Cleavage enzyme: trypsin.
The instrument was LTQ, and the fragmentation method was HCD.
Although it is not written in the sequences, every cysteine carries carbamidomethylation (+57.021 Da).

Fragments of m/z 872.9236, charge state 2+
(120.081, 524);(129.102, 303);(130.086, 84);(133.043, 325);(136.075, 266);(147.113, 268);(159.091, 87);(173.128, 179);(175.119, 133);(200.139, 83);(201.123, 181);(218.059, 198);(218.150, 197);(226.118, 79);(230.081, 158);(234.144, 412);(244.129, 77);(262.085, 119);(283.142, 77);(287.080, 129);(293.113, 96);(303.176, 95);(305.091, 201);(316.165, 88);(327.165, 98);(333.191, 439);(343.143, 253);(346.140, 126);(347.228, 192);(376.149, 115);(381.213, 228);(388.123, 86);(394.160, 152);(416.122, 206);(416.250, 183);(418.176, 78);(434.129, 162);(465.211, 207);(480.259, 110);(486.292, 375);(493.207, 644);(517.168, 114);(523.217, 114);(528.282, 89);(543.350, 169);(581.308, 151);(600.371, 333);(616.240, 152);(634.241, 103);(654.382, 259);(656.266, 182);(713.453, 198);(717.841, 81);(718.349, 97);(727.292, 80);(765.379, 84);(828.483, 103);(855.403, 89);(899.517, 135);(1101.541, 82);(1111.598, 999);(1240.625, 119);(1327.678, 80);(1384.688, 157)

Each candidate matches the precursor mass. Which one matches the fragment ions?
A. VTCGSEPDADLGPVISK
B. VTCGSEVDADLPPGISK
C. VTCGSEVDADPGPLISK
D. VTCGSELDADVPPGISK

Candidate A.

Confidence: 99%
Labelled peaks: 129.102 [y1-18]; 130.086 [y1-17]; 133.043 [C(cam) immonium]; 147.113 [y1]; 173.128 [a2]; 201.123 [b2]; 234.144 [y2]; 287.080 [internal-CGS-18]; 305.091 [internal-CGS]; 343.143 [b3-18]; 347.228 [y3]; 418.176 [b4]; 543.350 [y5]; 600.371 [y6]; 616.240 [b6-18]; 634.241 [b6]; 713.453 [y7]; 828.483 [y8]; 899.517 [y9]; 1111.598 [y11]; 1240.625 [y12]; 1327.678 [y13]; 1384.688 [y14]